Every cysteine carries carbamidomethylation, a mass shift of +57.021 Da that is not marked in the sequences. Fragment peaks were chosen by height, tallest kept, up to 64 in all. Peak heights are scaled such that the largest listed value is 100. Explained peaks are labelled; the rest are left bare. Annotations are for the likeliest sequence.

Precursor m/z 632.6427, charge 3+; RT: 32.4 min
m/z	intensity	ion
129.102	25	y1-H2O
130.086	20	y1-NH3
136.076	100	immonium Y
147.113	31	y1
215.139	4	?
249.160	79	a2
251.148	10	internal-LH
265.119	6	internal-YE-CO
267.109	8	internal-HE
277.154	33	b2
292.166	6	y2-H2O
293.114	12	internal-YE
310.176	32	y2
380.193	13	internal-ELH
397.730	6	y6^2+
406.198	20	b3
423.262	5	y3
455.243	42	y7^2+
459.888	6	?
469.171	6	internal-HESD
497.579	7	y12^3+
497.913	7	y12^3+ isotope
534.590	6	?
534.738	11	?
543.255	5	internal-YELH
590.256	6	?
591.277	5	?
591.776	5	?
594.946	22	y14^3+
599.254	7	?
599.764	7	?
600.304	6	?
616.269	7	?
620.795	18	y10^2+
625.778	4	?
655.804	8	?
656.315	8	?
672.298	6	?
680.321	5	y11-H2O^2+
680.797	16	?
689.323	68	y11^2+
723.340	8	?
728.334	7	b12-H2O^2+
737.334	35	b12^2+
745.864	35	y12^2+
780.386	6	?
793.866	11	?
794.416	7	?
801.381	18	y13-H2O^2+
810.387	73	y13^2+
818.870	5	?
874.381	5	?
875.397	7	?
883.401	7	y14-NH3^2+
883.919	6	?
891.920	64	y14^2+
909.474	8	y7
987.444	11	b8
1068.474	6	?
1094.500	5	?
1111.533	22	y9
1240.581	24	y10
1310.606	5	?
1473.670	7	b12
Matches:
* IYELHESDDRSQIYK	99%
Molecular formula: C83H126N22O29 | Calculated monoisotopic mass: 1894.9061 Da | Intensity explained: 83% | Cleavages seen: 11 of 14 | From protein: Complement component C7 (c7a, A0A8C4GTQ5) | Residues: 228-242 | Species: Dicentrarchus labrax | Neutral mass: 1894.906 Da | Residues the ladder does not order: S7-D8, R10-Q12

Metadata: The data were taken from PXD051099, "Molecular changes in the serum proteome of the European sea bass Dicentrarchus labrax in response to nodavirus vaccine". Organism: Dicentrarchus labrax. Experimental condition: material: blood serum. The proteins had been digested by trypsin. Spectrometer: Orbitrap Exploris 480.